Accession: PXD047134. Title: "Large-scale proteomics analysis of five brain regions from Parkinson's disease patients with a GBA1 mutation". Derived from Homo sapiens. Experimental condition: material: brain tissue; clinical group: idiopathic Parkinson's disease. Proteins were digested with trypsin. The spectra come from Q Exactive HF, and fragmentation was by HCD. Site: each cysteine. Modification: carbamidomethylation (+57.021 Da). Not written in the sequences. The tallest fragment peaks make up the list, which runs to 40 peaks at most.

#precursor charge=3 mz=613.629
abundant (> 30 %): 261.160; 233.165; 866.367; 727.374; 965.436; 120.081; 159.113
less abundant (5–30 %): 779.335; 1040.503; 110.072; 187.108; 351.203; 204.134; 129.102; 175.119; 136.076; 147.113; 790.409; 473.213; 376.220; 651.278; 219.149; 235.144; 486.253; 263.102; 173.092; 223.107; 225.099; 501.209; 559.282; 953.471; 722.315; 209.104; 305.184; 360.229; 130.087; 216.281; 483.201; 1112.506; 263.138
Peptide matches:
  AEPSAPGGGGSPGACPALGTK 50%
Observed mass: 1837.865 Da
Annotation:
y(1)	147.113
y(3)	305.184
y(10)++	486.253
b(12)	965.436
y(1)-H2O	129.102
y(1)-NH3	130.087
y(10)-H2O	953.471
y(11)-H2O	1040.503
a(2)	173.092